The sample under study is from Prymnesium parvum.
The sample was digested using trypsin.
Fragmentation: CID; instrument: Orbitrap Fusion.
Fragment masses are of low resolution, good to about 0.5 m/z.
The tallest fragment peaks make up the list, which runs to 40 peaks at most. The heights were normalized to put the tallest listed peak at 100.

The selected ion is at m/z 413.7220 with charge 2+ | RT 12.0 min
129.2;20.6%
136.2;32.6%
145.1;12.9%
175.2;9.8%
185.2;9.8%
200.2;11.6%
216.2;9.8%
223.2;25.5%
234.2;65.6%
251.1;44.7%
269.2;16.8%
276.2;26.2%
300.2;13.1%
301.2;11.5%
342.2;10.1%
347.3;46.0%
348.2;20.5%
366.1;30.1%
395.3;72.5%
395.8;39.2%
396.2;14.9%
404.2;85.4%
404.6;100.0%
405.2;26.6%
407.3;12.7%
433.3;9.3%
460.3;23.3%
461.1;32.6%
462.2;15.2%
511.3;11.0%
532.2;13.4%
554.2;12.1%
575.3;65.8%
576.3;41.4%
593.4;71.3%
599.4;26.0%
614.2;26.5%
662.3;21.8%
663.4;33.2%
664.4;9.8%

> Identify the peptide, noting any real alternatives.
NLHIDSK
Confidence: good, 95%

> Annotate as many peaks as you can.
ion	m/z
y2+	234.2
y5+	599.4
y5++	300.2
b5+	593.4
y1-H2O+	129.2
y2-H2O+	216.2
b3-H2O+	347.3
b4-H2O+	460.3
b5-H2O+	575.3
b6-H2O+	662.3
a2+	200.2
p-H2O++	404.6